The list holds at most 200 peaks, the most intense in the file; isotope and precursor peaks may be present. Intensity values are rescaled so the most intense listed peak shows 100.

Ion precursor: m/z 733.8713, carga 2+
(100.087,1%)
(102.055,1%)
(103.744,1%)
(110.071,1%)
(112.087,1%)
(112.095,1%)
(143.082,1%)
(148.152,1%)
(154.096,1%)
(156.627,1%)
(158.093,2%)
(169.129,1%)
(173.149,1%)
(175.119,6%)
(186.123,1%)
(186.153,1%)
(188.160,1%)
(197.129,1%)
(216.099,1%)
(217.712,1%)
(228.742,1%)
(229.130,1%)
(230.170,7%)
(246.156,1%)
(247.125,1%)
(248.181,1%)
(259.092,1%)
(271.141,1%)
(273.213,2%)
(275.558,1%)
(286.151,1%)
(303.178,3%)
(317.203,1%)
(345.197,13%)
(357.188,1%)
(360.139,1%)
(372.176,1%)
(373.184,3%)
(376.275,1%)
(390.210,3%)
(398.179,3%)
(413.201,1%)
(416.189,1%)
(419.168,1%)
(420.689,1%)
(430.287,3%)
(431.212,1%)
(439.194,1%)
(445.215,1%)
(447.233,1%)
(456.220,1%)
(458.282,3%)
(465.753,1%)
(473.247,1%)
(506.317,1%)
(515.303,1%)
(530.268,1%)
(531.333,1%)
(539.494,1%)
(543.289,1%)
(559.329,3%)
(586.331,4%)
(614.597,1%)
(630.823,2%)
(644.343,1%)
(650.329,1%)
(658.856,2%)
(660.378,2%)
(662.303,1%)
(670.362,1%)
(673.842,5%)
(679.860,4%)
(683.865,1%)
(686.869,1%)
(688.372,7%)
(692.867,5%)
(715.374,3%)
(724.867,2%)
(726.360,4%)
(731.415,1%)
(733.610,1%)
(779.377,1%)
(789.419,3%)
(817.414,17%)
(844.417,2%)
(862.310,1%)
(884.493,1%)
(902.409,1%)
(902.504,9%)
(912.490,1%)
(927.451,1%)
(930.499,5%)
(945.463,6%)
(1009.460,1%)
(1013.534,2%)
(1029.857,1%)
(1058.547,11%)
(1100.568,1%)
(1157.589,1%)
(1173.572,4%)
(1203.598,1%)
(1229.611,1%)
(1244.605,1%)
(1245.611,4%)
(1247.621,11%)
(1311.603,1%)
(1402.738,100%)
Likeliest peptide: [TMT6plex]-DITEEIM[Oxidation]SGAR - 99%
Modifications: a TMT 6/10/11-plex tag on the N-terminus and oxidation on M7 | Calculated monoisotopic mass: 1465.7285 Da | Precursor mass error: -0.3 ppm | Intensity explained: 43% | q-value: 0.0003 | Protein: Eukaryotic translation initiation factor 4 gamma 1 (EIF4G1, A0A8C0TV87) | Taxon: Canis lupus | Residues the ladder does not order: none
Peaks accounted for:
ion	m/z
y1	175.119
y2	246.156
y3	303.178
y4	390.210
y6	650.329
y7	779.377
y9	1009.460
b1	345.197
b2	458.282
b3	559.329
b4	688.372
b5	817.414
b6	930.499
y1-NH3	158.093
y2-NH3	229.130
y3-NH3	286.151
y4-NH3	373.184
y5-CH4SO	473.247
y6-CH4SO	586.331
y7-CH4SO	715.374
y8-CH4SO	844.417
y9-CH4SO	945.463
y10-CH4SO	1058.547
b4-H2O	670.362
b6-H2O	912.490
b7-CH4SO	1013.534
b8-CH4SO	1100.568
b9-CH4SO	1157.589
a1	317.203
a2	430.287
a3	531.333
a4	660.378
a5	789.419
a6	902.504
p-H2O^2	724.867
internal SGA	216.099
internal TEE	360.139
internal EEI	372.176
Imm-E	102.055
Imm-R-NH3	112.087
whole tag	230.170

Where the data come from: Sample source (organism): Canis lupus familiaris. The peptides come from proteins digested with trypsin. The instrument used was Orbitrap Fusion Lumos.